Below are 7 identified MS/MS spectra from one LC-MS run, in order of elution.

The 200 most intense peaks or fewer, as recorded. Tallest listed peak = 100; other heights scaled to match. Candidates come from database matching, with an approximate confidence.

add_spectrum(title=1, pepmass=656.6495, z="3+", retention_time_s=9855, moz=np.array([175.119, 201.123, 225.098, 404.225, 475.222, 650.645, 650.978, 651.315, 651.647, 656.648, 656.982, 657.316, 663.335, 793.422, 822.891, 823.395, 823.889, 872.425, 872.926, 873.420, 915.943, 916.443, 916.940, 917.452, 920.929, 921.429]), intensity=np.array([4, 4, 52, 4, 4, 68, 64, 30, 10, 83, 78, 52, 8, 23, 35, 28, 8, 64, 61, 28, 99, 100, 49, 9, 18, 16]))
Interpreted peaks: y1 at 175.12; b2 at 225.10; y4 at 404.23; precursor-H2O³⁺ at 650.65; precursor-H2O³⁺ iso1 at 650.98; precursor-H2O³⁺ iso2 at 651.32; precursor-H2O³⁺ iso3 at 651.65; precursor³⁺ at 656.65; precursor³⁺ iso1 at 656.98; precursor³⁺ iso2 at 657.32; y11²⁺ at 663.34; y7 at 793.42; y14²⁺ at 822.89; y14²⁺ iso1 at 823.40; y14²⁺ iso2 at 823.89; y15²⁺ at 872.43; y15²⁺ iso1 at 872.93; y16²⁺ at 915.94; y16²⁺ iso1 at 916.44; y16²⁺ iso2 at 916.94
Best hit: HSVGFDRFNDLFESAAR
Confidence in the match: probable, 90%
Bond coverage: 7 of 16
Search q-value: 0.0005
Organism: Pseudomonas putida

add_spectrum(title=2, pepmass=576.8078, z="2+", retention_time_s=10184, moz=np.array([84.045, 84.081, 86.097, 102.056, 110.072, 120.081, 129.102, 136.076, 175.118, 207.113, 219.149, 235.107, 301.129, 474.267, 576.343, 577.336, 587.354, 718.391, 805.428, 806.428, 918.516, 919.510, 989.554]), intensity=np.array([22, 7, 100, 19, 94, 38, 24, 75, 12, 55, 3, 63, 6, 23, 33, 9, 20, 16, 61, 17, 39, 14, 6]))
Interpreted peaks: imm. E-H2O at 84.05; imm. L/I at 86.10; imm. E at 102.06; imm. Y at 136.08; y1 at 175.12; a2 at 207.11; b2 at 235.11; y4 at 474.27; y5 at 587.35; y6 at 718.39; y7 at 805.43; y7 iso1 at 806.43; y8 at 918.52; y9 at 989.55
Best hit: YALSMLGLER
Confidence in the match: secure, 99%
Bond coverage: 7 of 9
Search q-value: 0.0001
Organism: Pseudomonas putida

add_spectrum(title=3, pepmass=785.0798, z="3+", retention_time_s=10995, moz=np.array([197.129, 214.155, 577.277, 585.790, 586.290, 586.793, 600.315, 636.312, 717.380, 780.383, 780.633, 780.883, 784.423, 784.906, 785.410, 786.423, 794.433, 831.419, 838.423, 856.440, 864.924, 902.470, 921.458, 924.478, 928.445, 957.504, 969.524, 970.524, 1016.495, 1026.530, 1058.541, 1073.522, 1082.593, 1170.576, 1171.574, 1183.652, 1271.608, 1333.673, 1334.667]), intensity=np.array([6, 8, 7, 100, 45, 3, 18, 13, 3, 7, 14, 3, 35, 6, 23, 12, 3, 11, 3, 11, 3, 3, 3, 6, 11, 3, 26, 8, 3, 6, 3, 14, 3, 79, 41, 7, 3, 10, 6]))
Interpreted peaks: y11-NH3²⁺ at 577.28; y11²⁺ at 585.79; y11²⁺ iso1 at 586.29; y11²⁺ iso2 at 586.79; y12²⁺ at 636.31; y6 at 717.38; y7 at 831.42; b8-H2O at 838.42; b8 at 856.44; y8 at 902.47; b9 at 969.52; b9 iso1 at 970.52; y9 at 1016.50; y10 at 1073.52; b10 at 1082.59; y11 at 1170.58; y11 iso1 at 1171.57; b11 at 1183.65; y12 at 1271.61
Best hit: EAGEKLIDLLTPGNANAEEQLK
Confidence in the match: probable, 90%
Bond coverage: 9 of 21
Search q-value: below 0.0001
Organism: Pseudomonas putida

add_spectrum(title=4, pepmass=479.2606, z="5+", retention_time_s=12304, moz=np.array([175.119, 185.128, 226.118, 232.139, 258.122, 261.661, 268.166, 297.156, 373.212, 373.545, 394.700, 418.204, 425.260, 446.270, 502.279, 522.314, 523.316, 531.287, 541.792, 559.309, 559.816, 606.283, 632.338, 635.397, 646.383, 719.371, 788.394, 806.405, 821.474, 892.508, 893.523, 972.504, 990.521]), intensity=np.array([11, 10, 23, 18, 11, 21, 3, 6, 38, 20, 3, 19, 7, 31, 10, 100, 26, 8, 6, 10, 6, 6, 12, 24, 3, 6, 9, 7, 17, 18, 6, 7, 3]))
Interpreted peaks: y1 at 175.12; b2 at 185.13; internal-PQ at 226.12; internal-AW at 258.12; y4²⁺ at 261.66; internal-PQA at 297.16; y9³⁺ at 373.21; y9³⁺ iso1 at 373.55; y3 at 425.26; y8-NH3²⁺ at 502.28; y4 at 522.31; y4 iso1 at 523.32; y9²⁺ at 559.31; y9²⁺ iso1 at 559.82; internal-PEHLE at 606.28; y5 at 635.40; internal-PEHLEL at 719.37; y6 at 821.47; y7 at 892.51; b9-H2O at 972.50; b9 at 990.52
Best hit: IAPEHLELSVADPQAWLPHIR
Confidence in the match: probable, 90%
Bond coverage: 9 of 20
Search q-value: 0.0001
Organism: Pseudomonas putida

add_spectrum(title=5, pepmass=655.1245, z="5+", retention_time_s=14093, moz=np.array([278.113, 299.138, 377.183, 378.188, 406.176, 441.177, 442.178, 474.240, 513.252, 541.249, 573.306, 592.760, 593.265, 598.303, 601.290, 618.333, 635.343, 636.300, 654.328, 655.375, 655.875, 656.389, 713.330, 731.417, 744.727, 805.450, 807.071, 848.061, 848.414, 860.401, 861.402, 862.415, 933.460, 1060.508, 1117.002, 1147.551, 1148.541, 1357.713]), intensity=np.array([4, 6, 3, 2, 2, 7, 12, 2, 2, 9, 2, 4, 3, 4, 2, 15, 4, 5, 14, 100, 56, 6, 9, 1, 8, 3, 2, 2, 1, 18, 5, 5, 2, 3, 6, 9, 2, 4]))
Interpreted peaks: internal-YN at 278.11; y5 at 598.30; b6-NH3 at 601.29; b6 at 618.33; y6 at 713.33; b7 at 731.42; y7 at 860.40; y7 iso1 at 861.40; y9 at 1060.51; y10 at 1147.55; y12 at 1357.71
Best hit: VLGYNALPLVSC[Carbamidomethyl]DFNHNPLSSIFDANHTR
Confidence in the match: probable, 90%
Bond coverage: 8 of 28
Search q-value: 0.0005
Organism: Pseudomonas putida

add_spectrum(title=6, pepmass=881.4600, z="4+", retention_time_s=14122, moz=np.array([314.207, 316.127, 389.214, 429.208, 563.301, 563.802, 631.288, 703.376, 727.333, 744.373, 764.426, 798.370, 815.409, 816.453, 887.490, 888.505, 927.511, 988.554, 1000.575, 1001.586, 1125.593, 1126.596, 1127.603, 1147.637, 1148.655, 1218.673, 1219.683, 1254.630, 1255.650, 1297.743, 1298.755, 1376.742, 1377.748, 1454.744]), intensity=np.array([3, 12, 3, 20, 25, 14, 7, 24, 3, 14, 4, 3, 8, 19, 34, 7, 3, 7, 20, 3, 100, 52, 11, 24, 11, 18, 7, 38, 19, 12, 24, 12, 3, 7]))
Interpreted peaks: b3 at 316.13; b4 at 429.21; y9²⁺ at 563.30; y9²⁺ iso1 at 563.80; b6 at 631.29; b7-NH3 at 727.33; b7 at 744.37; y6 at 764.43; b8-NH3 at 798.37; b8 at 815.41; y7 at 927.51; y9 at 1125.59; y9 iso1 at 1126.60; y9 iso2 at 1127.60; y10 at 1254.63; y23²⁺ at 1255.65; y12 at 1454.74
Best hit: NSNIMAIAPTATIANITGVSQSIEPTYQNLYVK
Confidence in the match: probable, 90%
Bond coverage: 11 of 32
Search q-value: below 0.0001
Organism: Pseudomonas putida
Likely also present: SLLASAAFIALSVQGQGK (2+), giving b3 at 314.21; y4 at 389.21; y7 at 703.38; y8 at 816.45; y9 at 887.49; y10 at 1000.58

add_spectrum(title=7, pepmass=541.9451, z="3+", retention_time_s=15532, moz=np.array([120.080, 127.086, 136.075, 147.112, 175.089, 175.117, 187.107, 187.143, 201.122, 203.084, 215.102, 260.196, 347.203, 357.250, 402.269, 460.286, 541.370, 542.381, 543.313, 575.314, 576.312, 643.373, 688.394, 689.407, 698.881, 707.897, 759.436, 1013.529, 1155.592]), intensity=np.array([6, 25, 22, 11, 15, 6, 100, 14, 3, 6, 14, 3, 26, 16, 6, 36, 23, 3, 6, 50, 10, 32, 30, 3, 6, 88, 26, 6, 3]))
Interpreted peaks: imm. F at 120.08; a2 at 175.09; y1 at 175.12; b2 at 203.08; y3 at 347.20; y4 at 460.29; y5 at 575.31; y6 at 688.39; y7 at 759.44
Best hit: AMFLC[Carbamidomethyl]ELALDLATR
Confidence in the match: secure, 99%
Bond coverage: 7 of 13
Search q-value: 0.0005
Organism: Pseudomonas putida

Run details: Origin (species): Pseudomonas putida KT2440. The sample: strain: PaW85 (KT2440 isogenic); material: whole cells; genotype: wild type; medium: M9 glucose + casamino acids; time: mid-log phase. Enzyme: trypsin. Acquisition instrument: LTQ Orbitrap XL.